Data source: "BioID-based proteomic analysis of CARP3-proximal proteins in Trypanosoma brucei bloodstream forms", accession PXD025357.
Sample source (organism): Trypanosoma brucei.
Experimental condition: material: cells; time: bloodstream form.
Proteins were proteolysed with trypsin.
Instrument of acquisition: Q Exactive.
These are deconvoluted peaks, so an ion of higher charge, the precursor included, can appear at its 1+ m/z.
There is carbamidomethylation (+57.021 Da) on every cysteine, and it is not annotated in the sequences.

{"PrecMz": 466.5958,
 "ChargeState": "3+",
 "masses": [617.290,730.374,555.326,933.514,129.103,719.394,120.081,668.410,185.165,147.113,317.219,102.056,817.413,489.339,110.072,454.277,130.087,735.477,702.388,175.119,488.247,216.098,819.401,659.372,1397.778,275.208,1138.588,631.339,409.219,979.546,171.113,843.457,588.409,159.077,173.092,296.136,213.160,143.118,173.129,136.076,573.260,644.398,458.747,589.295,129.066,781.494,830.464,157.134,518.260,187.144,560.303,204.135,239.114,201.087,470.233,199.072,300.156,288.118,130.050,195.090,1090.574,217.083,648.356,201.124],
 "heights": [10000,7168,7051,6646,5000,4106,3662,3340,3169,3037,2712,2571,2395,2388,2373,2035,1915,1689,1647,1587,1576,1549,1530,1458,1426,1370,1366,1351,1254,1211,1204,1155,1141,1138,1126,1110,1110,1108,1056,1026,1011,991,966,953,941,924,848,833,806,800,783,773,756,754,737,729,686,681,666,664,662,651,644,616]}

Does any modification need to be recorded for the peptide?
None to report.

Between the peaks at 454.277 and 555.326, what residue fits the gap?
The difference is 101.049, which corresponds to threonine (T), residue mass 101.048.

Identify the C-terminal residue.
Lysine [K].

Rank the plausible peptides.
TRETELITHGLK 99%

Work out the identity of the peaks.
m/z 617.29: b5
m/z 730.37: b6
m/z 555.33: y5
m/z 129.10: y1-18
m/z 668.41: y6
m/z 147.11: y1
m/z 317.22: y3
m/z 102.06: imm. E
m/z 110.07: imm. H
m/z 454.28: y4
m/z 130.09: y1-17
m/z 488.25: b4
m/z 1397.78: p
m/z 1138.59: b10
m/z 409.22: int. ITHG
m/z 843.46: b7
m/z 296.14: int. THG
m/z 589.30: a5
m/z 781.49: y7
m/z 470.23: b4-18

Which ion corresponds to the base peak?
m/z 617.290 is due to b5, that is, the first 5 residues (TRETE), charge 1+.